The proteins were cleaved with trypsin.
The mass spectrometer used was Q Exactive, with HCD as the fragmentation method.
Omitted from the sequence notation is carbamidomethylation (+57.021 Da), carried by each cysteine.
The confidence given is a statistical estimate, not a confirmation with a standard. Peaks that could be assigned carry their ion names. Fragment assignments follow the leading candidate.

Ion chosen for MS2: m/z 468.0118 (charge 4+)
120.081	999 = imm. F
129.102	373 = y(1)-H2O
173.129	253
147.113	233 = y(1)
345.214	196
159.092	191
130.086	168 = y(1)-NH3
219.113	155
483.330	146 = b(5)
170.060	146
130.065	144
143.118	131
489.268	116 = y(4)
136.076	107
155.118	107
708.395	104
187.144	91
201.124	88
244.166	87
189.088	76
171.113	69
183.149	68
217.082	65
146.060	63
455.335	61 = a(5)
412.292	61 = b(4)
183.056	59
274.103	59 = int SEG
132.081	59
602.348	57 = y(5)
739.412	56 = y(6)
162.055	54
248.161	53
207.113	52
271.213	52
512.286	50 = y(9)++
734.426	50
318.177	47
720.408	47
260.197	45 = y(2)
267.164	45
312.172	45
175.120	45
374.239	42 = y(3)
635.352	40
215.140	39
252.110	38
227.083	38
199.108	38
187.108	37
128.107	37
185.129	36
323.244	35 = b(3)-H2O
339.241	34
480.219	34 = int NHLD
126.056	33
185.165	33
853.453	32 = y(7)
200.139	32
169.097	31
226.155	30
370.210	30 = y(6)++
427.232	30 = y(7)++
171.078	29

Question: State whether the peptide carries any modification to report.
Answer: Nope.

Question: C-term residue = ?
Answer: K, lysine.

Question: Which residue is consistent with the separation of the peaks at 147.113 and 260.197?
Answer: A difference of 113.084 is observed; it matches leucine or isoleucine (L/I), residue mass 113.084.

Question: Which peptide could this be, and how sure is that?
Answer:
1. KVLAAFSEGLNHLDNLK (prob. 0.99)

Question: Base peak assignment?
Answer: What appears at m/z 120.081 is imm. F, namely the immonium ion of phenylalanine.

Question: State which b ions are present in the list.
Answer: b4 and b5.

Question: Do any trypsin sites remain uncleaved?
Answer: Missed after K1; count 1.